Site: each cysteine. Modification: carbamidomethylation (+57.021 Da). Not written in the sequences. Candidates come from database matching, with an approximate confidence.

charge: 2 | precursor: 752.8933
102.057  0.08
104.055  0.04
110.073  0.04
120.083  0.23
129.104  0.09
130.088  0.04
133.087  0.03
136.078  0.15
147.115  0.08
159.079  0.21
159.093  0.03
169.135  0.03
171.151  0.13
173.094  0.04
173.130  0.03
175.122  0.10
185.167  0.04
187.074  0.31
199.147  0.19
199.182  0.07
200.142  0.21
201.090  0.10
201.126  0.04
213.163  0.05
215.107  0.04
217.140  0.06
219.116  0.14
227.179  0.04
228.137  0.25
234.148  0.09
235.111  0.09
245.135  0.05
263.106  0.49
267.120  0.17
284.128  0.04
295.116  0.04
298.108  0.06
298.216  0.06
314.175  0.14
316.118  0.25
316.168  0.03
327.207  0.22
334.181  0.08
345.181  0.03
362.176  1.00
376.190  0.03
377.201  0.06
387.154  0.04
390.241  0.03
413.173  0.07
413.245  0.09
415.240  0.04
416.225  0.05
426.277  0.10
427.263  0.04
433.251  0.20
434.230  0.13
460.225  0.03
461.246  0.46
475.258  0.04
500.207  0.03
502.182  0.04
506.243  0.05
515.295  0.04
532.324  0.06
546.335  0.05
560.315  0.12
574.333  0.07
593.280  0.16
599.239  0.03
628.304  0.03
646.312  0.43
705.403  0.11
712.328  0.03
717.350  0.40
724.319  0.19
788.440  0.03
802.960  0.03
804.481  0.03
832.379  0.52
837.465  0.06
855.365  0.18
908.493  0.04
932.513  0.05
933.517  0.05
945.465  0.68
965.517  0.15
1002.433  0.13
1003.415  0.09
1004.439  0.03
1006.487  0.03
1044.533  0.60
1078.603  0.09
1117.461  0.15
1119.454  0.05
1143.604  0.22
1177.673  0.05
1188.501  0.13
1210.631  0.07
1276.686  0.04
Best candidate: FDVVVLDAPDAESK (prob. 0.99)
Formula: C67H105N15O24
Monoisotopic mass: 1503.7457 Da
Share of listed intensity explained: 64%
Backbone bonds with an ion: 10 of 13
Source protein: Signal peptidase I (lepB, A0AAW9K224)
Protein positions: 57-70
Precursor neutral mass: 1503.772 Da
Peak labels:
362.176	b3
945.465	y9
1044.533	y10
832.379	y8
263.106	b2
461.246	b4
646.312	y6
717.350	y7
187.074	DA internal
316.118	DAE internal
120.083	immonium F
1143.604	y11
159.079	DA-CO internal
433.251	a4
199.147	VV internal
314.175	DVV internal
434.230	y4
171.151	VV-CO internal
560.315	b5
201.090	AE internal
235.111	a2
413.245	DVVV internal
129.104	y1-H2O
234.148	y2
147.115	y1
334.181	a3
102.057	immonium E
413.173	PDAE internal
298.216	VVV internal
298.108	DAE-H2O internal
213.163	VL internal
284.128	DAP internal
185.167	VL-CO internal
427.263	VVLD internal
173.094	AE-CO internal
215.107	DV internal
130.088	y1-NH3
345.181	y3-H2O
500.207	PDAES internal
628.304	y6-H2O

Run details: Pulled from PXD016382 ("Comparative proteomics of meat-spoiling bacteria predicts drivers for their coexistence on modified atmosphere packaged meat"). Experimental condition: material: bacterial cells; medium: meat simulation medium; time: exponential growth phase. Digestion enzyme: trypsin. Fragmentation was carried out by HCD, with Q Exactive HF-X as the instrument.